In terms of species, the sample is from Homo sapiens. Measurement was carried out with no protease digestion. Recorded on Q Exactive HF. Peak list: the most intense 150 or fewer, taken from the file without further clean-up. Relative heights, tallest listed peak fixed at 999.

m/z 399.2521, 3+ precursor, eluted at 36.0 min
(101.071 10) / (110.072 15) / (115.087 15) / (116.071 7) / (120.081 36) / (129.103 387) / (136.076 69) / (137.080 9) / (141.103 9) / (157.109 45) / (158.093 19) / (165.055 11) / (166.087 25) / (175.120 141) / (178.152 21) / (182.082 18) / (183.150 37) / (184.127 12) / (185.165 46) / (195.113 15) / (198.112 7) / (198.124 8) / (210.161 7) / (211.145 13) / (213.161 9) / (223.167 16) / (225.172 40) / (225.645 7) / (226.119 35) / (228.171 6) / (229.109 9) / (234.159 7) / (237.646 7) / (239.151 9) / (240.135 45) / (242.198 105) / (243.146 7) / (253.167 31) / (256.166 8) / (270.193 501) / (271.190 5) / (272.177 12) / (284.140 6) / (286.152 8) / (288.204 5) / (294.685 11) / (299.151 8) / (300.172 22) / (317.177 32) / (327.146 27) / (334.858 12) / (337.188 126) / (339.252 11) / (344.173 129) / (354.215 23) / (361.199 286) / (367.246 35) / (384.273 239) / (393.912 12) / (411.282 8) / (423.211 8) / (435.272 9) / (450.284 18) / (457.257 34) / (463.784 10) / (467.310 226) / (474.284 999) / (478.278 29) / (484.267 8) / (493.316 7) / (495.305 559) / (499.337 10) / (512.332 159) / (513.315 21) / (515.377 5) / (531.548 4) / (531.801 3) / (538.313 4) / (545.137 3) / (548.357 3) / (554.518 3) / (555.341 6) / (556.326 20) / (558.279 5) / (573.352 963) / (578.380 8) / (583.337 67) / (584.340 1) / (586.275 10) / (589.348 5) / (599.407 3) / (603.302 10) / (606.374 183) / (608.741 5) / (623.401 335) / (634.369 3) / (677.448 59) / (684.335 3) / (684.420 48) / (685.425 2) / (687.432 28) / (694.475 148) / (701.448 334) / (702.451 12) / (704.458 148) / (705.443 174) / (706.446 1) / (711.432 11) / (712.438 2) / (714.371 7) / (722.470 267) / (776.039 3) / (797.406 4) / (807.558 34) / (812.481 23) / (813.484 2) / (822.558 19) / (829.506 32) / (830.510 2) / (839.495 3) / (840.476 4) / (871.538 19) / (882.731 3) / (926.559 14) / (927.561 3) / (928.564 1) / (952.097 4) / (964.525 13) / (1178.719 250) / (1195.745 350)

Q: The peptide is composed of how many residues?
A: The peptide has 9 residues.

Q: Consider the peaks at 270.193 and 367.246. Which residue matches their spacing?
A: They sit 97.053 apart, and that matches proline (P) (residue mass 97.053).

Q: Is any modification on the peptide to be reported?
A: No.

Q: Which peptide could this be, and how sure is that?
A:
* RLPQKVIWR, probability 99%

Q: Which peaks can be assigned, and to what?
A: 101.071 is imm Q, 157.109 is y(1)-H2O, 158.093 is y(1)-NH3, 175.120 is y(1), 183.150 is internal-LP-CO, 184.127 is b(3)^2, 185.165 is internal-VI-CO, 198.124 is internal-PQ-CO, 211.145 is internal-LP, 213.161 is internal-VI, 226.119 is internal-PQ, 228.171 is internal-KV, 237.646 is y(3)^2, 239.151 is b(4)-H2O^2, 242.198 is a(2), 253.167 is b(2)-NH3, 270.193 is b(2), 272.177 is internal-IW-CO, 300.172 is internal-IW, 339.252 is a(3), 344.173 is y(2)-NH3, 354.215 is internal-PQK, 361.199 is y(2), 367.246 is b(3), 457.257 is y(3)-NH3, 463.784 is y(7)^2, 467.310 is a(4), 474.284 is y(3), 478.278 is b(4)-NH3, 495.305 is b(4), 555.341 is y(4)-H2O, 556.326 is y(4)-NH3, 573.352 is y(4), 606.374 is b(5)-NH3, 623.401 is b(5), 684.420 is y(5)-NH3, 685.425 is y(5)-NH3 isotope, 694.475 is a(6), 701.448 is y(5), 702.451 is y(5) isotope, 704.458 is b(6)-H2O, 705.443 is b(6)-NH3, 706.446 is b(6)-NH3 isotope, 722.470 is b(6), 812.481 is y(6)-NH3, 813.484 is y(6)-NH3 isotope, 829.506 is y(6), 830.510 is y(6) isotope, 926.559 is y(7), 927.561 is y(7) isotope, 928.564 is y(7) 2nd isotope, 1195.745 is precursor